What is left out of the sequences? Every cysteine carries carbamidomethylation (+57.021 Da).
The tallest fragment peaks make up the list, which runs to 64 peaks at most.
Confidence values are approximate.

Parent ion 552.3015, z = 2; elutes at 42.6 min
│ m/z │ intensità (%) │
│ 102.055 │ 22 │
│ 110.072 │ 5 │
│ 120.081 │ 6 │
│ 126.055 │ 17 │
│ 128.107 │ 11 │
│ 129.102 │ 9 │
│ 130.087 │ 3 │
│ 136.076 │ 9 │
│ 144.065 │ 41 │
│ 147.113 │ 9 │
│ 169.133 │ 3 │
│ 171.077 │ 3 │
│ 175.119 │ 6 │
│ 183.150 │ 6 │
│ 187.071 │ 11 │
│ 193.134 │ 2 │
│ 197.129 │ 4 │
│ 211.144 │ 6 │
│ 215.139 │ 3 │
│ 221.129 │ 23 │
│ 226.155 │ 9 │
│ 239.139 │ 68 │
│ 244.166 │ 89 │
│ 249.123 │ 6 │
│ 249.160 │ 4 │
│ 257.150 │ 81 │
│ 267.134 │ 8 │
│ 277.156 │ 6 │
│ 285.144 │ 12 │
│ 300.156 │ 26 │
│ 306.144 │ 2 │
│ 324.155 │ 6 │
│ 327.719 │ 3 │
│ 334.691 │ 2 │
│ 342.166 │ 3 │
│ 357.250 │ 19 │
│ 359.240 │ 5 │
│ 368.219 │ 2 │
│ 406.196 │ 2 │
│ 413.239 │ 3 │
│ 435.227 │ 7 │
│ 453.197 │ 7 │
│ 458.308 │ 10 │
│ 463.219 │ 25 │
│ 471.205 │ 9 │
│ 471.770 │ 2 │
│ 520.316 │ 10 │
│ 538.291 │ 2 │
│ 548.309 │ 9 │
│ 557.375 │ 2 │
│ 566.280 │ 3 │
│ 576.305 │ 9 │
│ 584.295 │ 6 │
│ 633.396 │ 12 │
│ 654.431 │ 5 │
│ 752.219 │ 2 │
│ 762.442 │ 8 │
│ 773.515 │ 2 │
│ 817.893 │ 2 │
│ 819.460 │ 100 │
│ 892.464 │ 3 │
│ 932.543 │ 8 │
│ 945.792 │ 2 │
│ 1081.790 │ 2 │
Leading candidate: (ac)-EIGELYLPK, confident
PTMs: acetylation on the N-terminus | Chemical formula: C52H82N10O16 | Monoisotopic mass: 1102.5910 Da | Bond coverage: 8 of 8 | Protein: Alpha-1-antichymotrypsin (SERPINA3, P01011) | Protein positions: 307-315
Peak annotations:
147.113,y1
244.166,y2
357.250,y3
520.316,y4
633.396,y5
762.442,y6
819.460,y7
932.543,y8
285.144,b2
342.166,b3
471.205,b4
584.295,b5
129.102,y1-18
130.087,y1-17
226.155,y2-18
267.134,b2-18
324.155,b3-18
453.197,b4-18
566.280,b5-18
144.065,a1
257.150,a2
183.150,internal LP-28
187.071,internal GE
211.144,internal LP
249.160,internal LY-28
277.156,internal LY
300.156,internal IGE
406.196,internal ELY
413.239,internal IGEL
463.219,internal GELY
102.055,E immonium
136.076,Y immonium

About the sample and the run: The sample was taken from Homo sapiens. Digest: trypsin. Fragmentation was carried out by HCD.